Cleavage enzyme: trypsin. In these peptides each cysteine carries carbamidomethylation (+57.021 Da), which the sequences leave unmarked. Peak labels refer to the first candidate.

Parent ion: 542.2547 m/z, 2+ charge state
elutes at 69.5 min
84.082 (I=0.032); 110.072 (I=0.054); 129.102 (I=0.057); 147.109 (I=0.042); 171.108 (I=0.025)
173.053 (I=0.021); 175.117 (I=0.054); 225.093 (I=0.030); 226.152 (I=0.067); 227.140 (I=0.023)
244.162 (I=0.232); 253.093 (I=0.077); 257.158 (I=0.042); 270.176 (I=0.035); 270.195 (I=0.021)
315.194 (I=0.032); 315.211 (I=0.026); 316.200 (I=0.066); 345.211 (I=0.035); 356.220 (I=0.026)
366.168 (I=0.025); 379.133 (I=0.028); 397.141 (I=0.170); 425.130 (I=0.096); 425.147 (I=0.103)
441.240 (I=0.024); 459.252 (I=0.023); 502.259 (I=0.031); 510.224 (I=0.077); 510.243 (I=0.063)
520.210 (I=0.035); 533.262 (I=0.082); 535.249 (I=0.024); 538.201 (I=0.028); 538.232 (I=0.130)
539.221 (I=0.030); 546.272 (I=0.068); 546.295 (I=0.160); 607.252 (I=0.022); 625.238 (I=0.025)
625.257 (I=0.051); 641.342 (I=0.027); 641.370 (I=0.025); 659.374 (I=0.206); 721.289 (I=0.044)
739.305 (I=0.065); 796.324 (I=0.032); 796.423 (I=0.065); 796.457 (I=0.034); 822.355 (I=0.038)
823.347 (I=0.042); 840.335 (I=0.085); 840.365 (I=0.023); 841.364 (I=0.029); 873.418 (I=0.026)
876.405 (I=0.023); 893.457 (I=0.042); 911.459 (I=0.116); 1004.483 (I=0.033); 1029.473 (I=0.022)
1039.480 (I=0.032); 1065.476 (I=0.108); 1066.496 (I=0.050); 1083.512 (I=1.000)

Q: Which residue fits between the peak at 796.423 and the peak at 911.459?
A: Subtraction gives 115.036, which matches the residue mass of aspartate (D) (115.027).

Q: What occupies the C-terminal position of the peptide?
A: K = lysine.

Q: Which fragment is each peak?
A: precursor 1083.51, y(2) 244.16, y(6) 659.37, y(5) 546.30, b(5) 538.23, y(8) 911.46, b(4) 425.15, b(8) 840.34, precursor-H2O 2+ 533.26, y(2)-H2O 226.15, b(7) 739.31, y(7) 796.42, y(1)-H2O 129.10, immonium H 110.07, b(6) 625.26, b(7)-H2O 721.29, y(8)-H2O 893.46, b(5)-H2O 520.21, y(3) 345.21, y(6)-H2O 641.37, y(4)-H2O 441.24, y(2)-NH3 227.14, y(4) 459.25, b(6)-H2O 607.25, b(2) 173.05

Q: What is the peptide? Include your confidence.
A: GDDHLSNTPK
ID confidence: firm, 99%

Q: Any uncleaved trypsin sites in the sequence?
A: No missed sites.

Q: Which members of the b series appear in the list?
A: b2, b4, b5, b6, b7 and b8.